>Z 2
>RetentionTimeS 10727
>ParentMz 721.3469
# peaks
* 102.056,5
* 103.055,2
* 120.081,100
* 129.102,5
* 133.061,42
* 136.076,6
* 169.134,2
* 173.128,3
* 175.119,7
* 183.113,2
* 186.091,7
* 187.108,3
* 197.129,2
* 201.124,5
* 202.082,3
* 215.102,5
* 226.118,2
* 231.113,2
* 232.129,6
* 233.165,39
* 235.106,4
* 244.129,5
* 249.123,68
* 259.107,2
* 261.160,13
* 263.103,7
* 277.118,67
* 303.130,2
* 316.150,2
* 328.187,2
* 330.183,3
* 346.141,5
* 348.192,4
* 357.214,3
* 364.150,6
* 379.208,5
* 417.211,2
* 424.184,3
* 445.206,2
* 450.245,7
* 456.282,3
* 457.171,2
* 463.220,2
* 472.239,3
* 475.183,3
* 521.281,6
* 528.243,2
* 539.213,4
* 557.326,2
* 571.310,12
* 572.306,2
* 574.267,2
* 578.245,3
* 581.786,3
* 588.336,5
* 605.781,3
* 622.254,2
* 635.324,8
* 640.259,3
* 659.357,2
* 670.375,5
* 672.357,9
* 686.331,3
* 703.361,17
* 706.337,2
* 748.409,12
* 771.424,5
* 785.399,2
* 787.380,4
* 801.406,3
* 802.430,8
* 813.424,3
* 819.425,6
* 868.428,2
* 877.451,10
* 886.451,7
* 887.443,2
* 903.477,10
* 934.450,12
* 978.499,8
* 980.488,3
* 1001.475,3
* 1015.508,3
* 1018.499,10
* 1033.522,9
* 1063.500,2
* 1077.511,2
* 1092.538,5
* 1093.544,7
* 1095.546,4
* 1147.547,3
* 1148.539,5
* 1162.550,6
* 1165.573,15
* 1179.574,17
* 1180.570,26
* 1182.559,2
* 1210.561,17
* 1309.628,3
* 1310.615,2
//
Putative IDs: not identified
Measured neutral mass: 1440.679 Da

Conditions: Enzymatic digestion was performed using trypsin. Instrument: Q Exactive, HCD.